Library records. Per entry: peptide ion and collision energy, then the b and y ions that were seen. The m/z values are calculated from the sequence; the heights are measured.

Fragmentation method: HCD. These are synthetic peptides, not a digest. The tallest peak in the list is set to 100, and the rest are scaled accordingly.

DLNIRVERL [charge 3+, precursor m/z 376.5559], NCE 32
m/z = 132.102 | ab = 6 | id = y(1)+
m/z = 229.118 | ab = 5 | id = b(2)+
m/z = 288.203 | ab = 7 | id = y(2)+
m/z = 336.711 | ab = 30 | id = y(5)++
m/z = 393.253 | ab = 23 | id = y(6)++
m/z = 417.246 | ab = 7 | id = y(3)+
m/z = 450.275 | ab = 100 | id = y(7)++
m/z = 506.817 | ab = 12 | id = y(8)++
m/z = 516.314 | ab = 17 | id = y(4)+
m/z = 612.346 | ab = 8 | id = b(5)+

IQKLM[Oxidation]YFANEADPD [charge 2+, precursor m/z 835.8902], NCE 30
m/z = 231.098 | ab = 100 | id = y(2)+
m/z = 242.150 | ab = 5 | id = b(2)+
m/z = 346.124 | ab = 13 | id = y(3)+
m/z = 370.245 | ab = 2 | id = b(3)+
m/z = 483.329 | ab = 3 | id = b(4)+
m/z = 627.813 | ab = 2 | id = b(10)++
m/z = 630.364 | ab = 5 | id = b(5)+
m/z = 793.428 | ab = 3 | id = b(6)+
m/z = 940.496 | ab = 3 | id = b(7)+
m/z = 1011.533 | ab = 3 | id = b(8)+
m/z = 1125.576 | ab = 2 | id = b(9)+
m/z = 1254.619 | ab = 2 | id = b(10)+
m/z = 1325.656 | ab = 2 | id = b(11)+
m/z = 1440.683 | ab = 10 | id = b(12)+

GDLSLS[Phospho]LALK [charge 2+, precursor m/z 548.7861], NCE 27
m/z = 147.113 | ab = 33 | id = y(1)+
m/z = 173.056 | ab = 14 | id = b(2)+
m/z = 260.197 | ab = 20 | id = y(2)+
m/z = 286.140 | ab = 26 | id = b(3)+
m/z = 331.234 | ab = 12 | id = y(3)+
m/z = 373.172 | ab = 17 | id = b(4)+
m/z = 444.318 | ab = 6 | id = y(4)+
m/z = 462.762 | ab = 29 | id = y(8)++
m/z = 520.275 | ab = 6 | id = y(9)++
m/z = 611.316 | ab = 32 | id = y(5)+
m/z = 724.400 | ab = 22 | id = y(6)+
m/z = 811.432 | ab = 100 | id = y(7)+
m/z = 924.517 | ab = 15 | id = y(8)+

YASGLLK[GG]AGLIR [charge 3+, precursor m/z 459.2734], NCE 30
m/z = 175.119 | ab = 15 | id = y(1)+
m/z = 235.108 | ab = 26 | id = b(2)+
m/z = 288.203 | ab = 9 | id = y(2)+
m/z = 322.140 | ab = 2 | id = b(3)+
m/z = 379.161 | ab = 2 | id = b(4)+
m/z = 386.245 | ab = 15 | id = y(6)++
m/z = 401.287 | ab = 7 | id = y(3)+
m/z = 442.787 | ab = 17 | id = y(7)++
m/z = 458.309 | ab = 60 | id = y(4)+
m/z = 492.245 | ab = 8 | id = b(5)+
m/z = 499.329 | ab = 6 | id = y(8)++
m/z = 527.840 | ab = 2 | id = y(9)++
m/z = 529.346 | ab = 100 | id = y(5)+
m/z = 571.356 | ab = 8 | id = y(10)++
m/z = 605.329 | ab = 5 | id = b(6)+
m/z = 606.875 | ab = 4 | id = y(11)++
m/z = 771.484 | ab = 32 | id = y(6)+
m/z = 847.467 | ab = 2 | id = b(7)+
m/z = 884.568 | ab = 14 | id = y(7)+
m/z = 1054.673 | ab = 1 | id = y(9)+

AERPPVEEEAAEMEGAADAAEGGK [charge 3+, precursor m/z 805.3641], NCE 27
m/z = 147.113 | ab = 3 | id = y(1)+
m/z = 201.087 | ab = 13 | id = b(2)+
m/z = 204.134 | ab = 4 | id = y(2)+
m/z = 261.156 | ab = 17 | id = y(3)+
m/z = 357.188 | ab = 10 | id = b(3)+
m/z = 390.198 | ab = 13 | id = y(4)+
m/z = 454.727 | ab = 6 | id = b(8)++
m/z = 461.235 | ab = 10 | id = y(5)+
m/z = 488.223 | ab = 2 | id = y(11)++
m/z = 519.249 | ab = 24 | id = b(9)++
m/z = 532.273 | ab = 16 | id = y(6)+
m/z = 553.743 | ab = 6 | id = y(12)++
m/z = 554.767 | ab = 49 | id = b(10)++
m/z = 590.286 | ab = 45 | id = b(11)++
m/z = 618.264 | ab = 2 | id = y(13)++
m/z = 647.299 | ab = 30 | id = y(7)+
m/z = 650.362 | ab = 10 | id = b(6)+
m/z = 654.807 | ab = 62 | id = b(12)++
m/z = 718.337 | ab = 45 | id = y(8)+
m/z = 720.327 | ab = 20 | id = b(13)++
m/z = 779.405 | ab = 10 | id = b(7)+
m/z = 784.849 | ab = 21 | id = b(14)++
m/z = 789.374 | ab = 25 | id = y(9)+
m/z = 813.359 | ab = 12 | id = b(15)++
m/z = 846.395 | ab = 100 | id = y(10)+
m/z = 848.878 | ab = 11 | id = b(16)++
m/z = 884.396 | ab = 4 | id = b(17)++
m/z = 908.447 | ab = 12 | id = b(8)+
m/z = 941.910 | ab = 2 | id = b(18)++
m/z = 975.438 | ab = 48 | id = y(11)+
m/z = 977.428 | ab = 7 | id = b(19)++
m/z = 1029.452 | ab = 2 | id = y(21)++
m/z = 1037.490 | ab = 16 | id = b(9)+
m/z = 1106.478 | ab = 30 | id = y(12)+
m/z = 1107.503 | ab = 16 | id = y(22)++
m/z = 1108.527 | ab = 27 | id = b(10)+
m/z = 1179.564 | ab = 18 | id = b(11)+
m/z = 1235.521 | ab = 12 | id = y(13)+
m/z = 1306.558 | ab = 5 | id = y(14)+
m/z = 1308.607 | ab = 27 | id = b(12)+
m/z = 1439.647 | ab = 5 | id = b(13)+
m/z = 1568.690 | ab = 2 | id = b(14)+

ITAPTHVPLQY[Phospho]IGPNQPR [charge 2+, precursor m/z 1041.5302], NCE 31
m/z = 272.172 | ab = 8 | id = y(2)+
m/z = 400.230 | ab = 2 | id = y(3)+
m/z = 514.273 | ab = 1 | id = y(4)+
m/z = 611.326 | ab = 6 | id = y(5)+
m/z = 621.336 | ab = 18 | id = b(6)+
m/z = 668.347 | ab = 8 | id = y(6)+
m/z = 681.832 | ab = 2 | id = y(11)++
m/z = 720.404 | ab = 34 | id = b(7)+
m/z = 781.432 | ab = 4 | id = y(7)+
m/z = 799.896 | ab = 5 | id = y(13)++
m/z = 850.419 | ab = 2 | id = y(14)++
m/z = 898.946 | ab = 17 | id = y(15)++
m/z = 930.541 | ab = 1 | id = b(9)+
m/z = 934.464 | ab = 11 | id = y(16)++
m/z = 984.988 | ab = 4 | id = y(17)++
m/z = 1024.461 | ab = 5 | id = y(8)+
m/z = 1362.657 | ab = 100 | id = y(11)+
m/z = 1414.713 | ab = 2 | id = b(12)+
m/z = 1461.725 | ab = 8 | id = y(12)+

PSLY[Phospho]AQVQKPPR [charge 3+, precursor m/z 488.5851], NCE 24
m/z = 175.119 | ab = 2 | id = y(1)+
m/z = 185.092 | ab = 10 | id = b(2)+
m/z = 185.116 | ab = 2 | id = y(3)++
m/z = 249.163 | ab = 4 | id = y(4)++
m/z = 272.172 | ab = 1 | id = y(2)+
m/z = 298.176 | ab = 2 | id = b(3)+
m/z = 313.193 | ab = 3 | id = y(5)++
m/z = 362.727 | ab = 4 | id = y(6)++
m/z = 369.224 | ab = 43 | id = y(3)+
m/z = 462.275 | ab = 8 | id = y(8)++
m/z = 497.319 | ab = 20 | id = y(4)+
m/z = 541.206 | ab = 6 | id = b(4)+
m/z = 583.790 | ab = 21 | id = y(9)++
m/z = 612.243 | ab = 6 | id = b(5)+
m/z = 625.378 | ab = 18 | id = y(5)+
m/z = 640.332 | ab = 49 | id = y(10)++
m/z = 683.848 | ab = 100 | id = y(11)++
m/z = 724.446 | ab = 5 | id = y(6)+
m/z = 740.302 | ab = 20 | id = b(6)+
m/z = 839.370 | ab = 9 | id = b(7)+
m/z = 852.505 | ab = 1 | id = y(7)+
m/z = 967.428 | ab = 6 | id = b(8)+

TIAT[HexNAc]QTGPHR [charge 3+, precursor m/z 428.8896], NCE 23
m/z = 175.119 | ab = 16 | id = y(1)+
m/z = 215.139 | ab = 100 | id = b(2)+
m/z = 286.176 | ab = 28 | id = b(3)+
m/z = 312.178 | ab = 3 | id = y(2)+
m/z = 348.183 | ab = 7 | id = y(6)++
m/z = 409.231 | ab = 16 | id = y(3)+
m/z = 466.252 | ab = 40 | id = y(4)+
m/z = 535.765 | ab = 2 | id = y(8)++
m/z = 567.300 | ab = 52 | id = y(5)+
m/z = 695.358 | ab = 33 | id = y(6)+

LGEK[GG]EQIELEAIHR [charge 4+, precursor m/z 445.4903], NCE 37
m/z = 156.593 | ab = 6 | id = y(2)++
m/z = 171.113 | ab = 13 | id = b(2)+
m/z = 175.119 | ab = 56 | id = y(1)+
m/z = 213.135 | ab = 5 | id = y(3)++
m/z = 248.653 | ab = 8 | id = y(4)++
m/z = 300.155 | ab = 6 | id = b(3)+
m/z = 312.178 | ab = 55 | id = y(2)+
m/z = 313.174 | ab = 12 | id = y(5)++
m/z = 369.716 | ab = 7 | id = y(6)++
m/z = 425.262 | ab = 36 | id = y(3)+
m/z = 434.238 | ab = 4 | id = y(7)++
m/z = 496.299 | ab = 95 | id = y(4)+
m/z = 542.293 | ab = 8 | id = b(4)+
m/z = 625.342 | ab = 100 | id = y(5)+
m/z = 671.336 | ab = 9 | id = b(5)+
m/z = 738.426 | ab = 51 | id = y(6)+
m/z = 799.394 | ab = 9 | id = b(6)+
m/z = 867.468 | ab = 32 | id = y(7)+
m/z = 980.552 | ab = 4 | id = y(8)+

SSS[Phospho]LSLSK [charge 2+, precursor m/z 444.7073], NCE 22
m/z = 147.113 | ab = 23 | id = y(1)+
m/z = 175.071 | ab = 63 | id = b(2)+
m/z = 234.145 | ab = 35 | id = y(2)+
m/z = 342.070 | ab = 10 | id = b(3)+
m/z = 347.229 | ab = 13 | id = y(3)+
m/z = 401.191 | ab = 33 | id = y(7)++
m/z = 434.261 | ab = 53 | id = y(4)+
m/z = 542.186 | ab = 4 | id = b(5)+
m/z = 547.345 | ab = 29 | id = y(5)+
m/z = 714.343 | ab = 100 | id = y(6)+
m/z = 801.375 | ab = 16 | id = y(7)+

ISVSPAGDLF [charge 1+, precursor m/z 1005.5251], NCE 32
m/z = 201.123 | ab = 8 | id = b(2)+
m/z = 279.170 | ab = 6 | id = y(2)+
m/z = 387.224 | ab = 13 | id = b(4)+
m/z = 451.219 | ab = 10 | id = y(4)+
m/z = 619.309 | ab = 100 | id = y(6)+
m/z = 706.341 | ab = 26 | id = y(7)+
m/z = 727.362 | ab = 11 | id = b(8)+
m/z = 840.446 | ab = 7 | id = b(9)+

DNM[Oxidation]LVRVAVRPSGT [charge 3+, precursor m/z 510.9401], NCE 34
m/z = 120.066 | ab = 13 | id = y(1)+
m/z = 177.087 | ab = 3 | id = y(2)+
m/z = 230.077 | ab = 29 | id = b(2)+
m/z = 361.172 | ab = 14 | id = y(4)+
m/z = 373.187 | ab = 10 | id = b(6)++
m/z = 377.113 | ab = 23 | id = b(3)+
m/z = 458.239 | ab = 2 | id = b(8)++
m/z = 471.778 | ab = 72 | id = y(9)++
m/z = 490.197 | ab = 1 | id = b(4)+
m/z = 517.273 | ab = 10 | id = y(5)+
m/z = 521.312 | ab = 92 | id = y(10)++
m/z = 577.854 | ab = 100 | id = y(11)++
m/z = 616.341 | ab = 29 | id = y(6)+
m/z = 651.372 | ab = 41 | id = y(12)++
m/z = 687.378 | ab = 18 | id = y(7)+
m/z = 706.377 | ab = 2 | id = b(13)++
m/z = 708.393 | ab = 3 | id = y(13)++
m/z = 745.366 | ab = 2 | id = b(6)+
m/z = 786.447 | ab = 10 | id = y(8)+

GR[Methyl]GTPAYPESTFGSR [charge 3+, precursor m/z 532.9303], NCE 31
m/z = 175.119 | ab = 7 | id = y(1)+
m/z = 228.146 | ab = 1 | id = b(2)+
m/z = 242.137 | ab = 5 | id = b(5)++
m/z = 277.656 | ab = 10 | id = b(6)++
m/z = 319.172 | ab = 10 | id = y(3)+
m/z = 359.188 | ab = 15 | id = b(7)++
m/z = 386.215 | ab = 3 | id = b(4)+
m/z = 407.714 | ab = 5 | id = b(8)++
m/z = 440.712 | ab = 83 | id = y(8)++
m/z = 466.241 | ab = 17 | id = y(4)+
m/z = 522.243 | ab = 5 | id = y(9)++
m/z = 554.305 | ab = 96 | id = b(6)+
m/z = 567.289 | ab = 15 | id = y(5)+
m/z = 639.809 | ab = 8 | id = b(12)++
m/z = 654.321 | ab = 82 | id = y(6)+
m/z = 717.368 | ab = 100 | id = b(7)+
m/z = 783.363 | ab = 43 | id = y(7)+
m/z = 880.416 | ab = 100 | id = y(8)+
m/z = 943.463 | ab = 3 | id = b(9)+
m/z = 1043.479 | ab = 2 | id = y(9)+